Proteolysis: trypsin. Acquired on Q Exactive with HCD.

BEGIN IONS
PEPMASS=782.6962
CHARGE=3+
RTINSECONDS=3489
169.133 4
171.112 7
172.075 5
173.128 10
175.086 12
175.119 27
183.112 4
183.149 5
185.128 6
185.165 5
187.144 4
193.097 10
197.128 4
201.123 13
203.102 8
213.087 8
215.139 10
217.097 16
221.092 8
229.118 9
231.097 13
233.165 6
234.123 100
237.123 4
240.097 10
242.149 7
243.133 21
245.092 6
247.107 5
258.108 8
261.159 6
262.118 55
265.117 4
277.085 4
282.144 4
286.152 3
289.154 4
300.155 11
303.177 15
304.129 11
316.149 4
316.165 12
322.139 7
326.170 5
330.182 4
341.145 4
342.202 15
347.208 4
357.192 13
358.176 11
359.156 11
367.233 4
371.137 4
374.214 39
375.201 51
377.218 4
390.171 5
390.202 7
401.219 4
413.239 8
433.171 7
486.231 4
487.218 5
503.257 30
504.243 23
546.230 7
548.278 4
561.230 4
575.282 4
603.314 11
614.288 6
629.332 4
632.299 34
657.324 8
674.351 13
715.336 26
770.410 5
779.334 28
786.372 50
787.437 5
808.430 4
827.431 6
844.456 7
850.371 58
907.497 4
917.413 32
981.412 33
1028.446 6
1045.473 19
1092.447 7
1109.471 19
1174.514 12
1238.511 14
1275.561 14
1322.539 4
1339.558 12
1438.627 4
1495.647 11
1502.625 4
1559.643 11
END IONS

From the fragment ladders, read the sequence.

Taking the precursor at m/z 782.6962 with its charge of 3+, we get a neutral mass of 2345.067 Da.

The y series is read from the C-terminus and starts from water plus a proton (19.018):
y1 175.119: +156.101 = R
y2 303.177: +128.058 = Q
y3 374.214: +71.037 = A
y4 503.257: +129.043 = E
y5 632.299: +129.042 = E
y6 779.334: +147.035 = M(+15.99)
y7 850.371: +71.037 = A
y8 981.412: +131.041 = M
y9 1109.471: +128.059 = Q
y10 1238.511: +129.040 = E
y11 1339.558: +101.047 = T
y12 1502.625: +163.067 = Y
y13 1559.643: +57.018 = G
Delta mass, final y ion to intact peptide (MH+): 786.43 = an unassigned stretch

b ions: N-terminus first, starting mass one proton (1.007):
b2 262.118: +261.111 = possibly F + N (order not shown)
b3 375.201: +113.083 = L/I
b4 504.243: +129.042 = E
b5 603.314: +99.071 = V
b6 674.351: +71.037 = A
b7 787.437: +113.086 = L/I
b8 844.456: +57.019 = G

Sequence with mass gaps: <261.111>LEVALGYTEQMAM[Oxidation]EEAQR. Any L could be I.

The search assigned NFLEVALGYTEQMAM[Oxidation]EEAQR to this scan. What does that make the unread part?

NF weighs 261.111, for the gap of 261.111.
Total: 2345.067 Da calculated, 2345.067 Da from the precursor.

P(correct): 0.99
Explained peaks:
- a2, 234.123
- y7, 850.371
- b2, 262.118
- b3, 375.201
- y7-CH4SO, 786.372
- y3, 374.214
- y5, 632.299
- y8, 981.412
- y8-CH4SO, 917.413
- y4, 503.257
- y6, 779.334
- y1, 175.119
- y6-CH4SO, 715.336
- b4, 504.243
- int LE, 243.133
- y9, 1109.471
- y9-CH4SO, 1045.473
- int LEV, 342.202
- y2, 303.177
- y10, 1238.511
- y11-CH4SO, 1275.561
- b6, 674.351
- b3-H2O, 357.192
- int TE, 231.097
- int EV-CO, 201.123
- y11, 1339.558
- y10-CH4SO, 1174.514
- y13-CH4SO, 1495.647
- int EVA, 300.155
- b3-NH3, 358.176
- int TEQ, 359.156
- int GYT-H2O, 304.129
- b5, 603.314
- y13, 1559.643
- int LE-CO, 215.139
- int GY-CO, 193.097
- int EQ-H2O, 240.097
- int EV, 229.118
- int TE-H2O, 213.087
- b6-NH3, 657.324
- int GY, 221.092
- int TE-CO, 203.102
- int LEVA, 413.239
- int EQ, 258.108
- int FLE, 390.202
- y9-NH3, 1092.447
- y9-H2O++, 546.230
- int ALG, 242.149
- b8, 844.456
- int GYT, 322.139
- int VA, 171.112
- y5-H2O, 614.288
- int AL, 185.128
- int FL-CO, 233.165
- b8-NH3, 827.431
- b2-NH3, 245.092
- int FL, 261.159
- b4-NH3, 487.218
- int YT-H2O, 247.107
- y6++, 390.171
- b7-NH3, 770.410
- b7, 787.437
- int YT, 265.117
- y12, 1502.625
- y12-CH4SO, 1438.627
- int TEQ-H2O, 341.145
- y11-NH3, 1322.539
- int EVA-H2O, 282.144
- int YT-CO, 237.123
- a3, 347.208
- int M[Oxidation]E, 277.085
- b4-H2O, 486.231
- y2-NH3, 286.152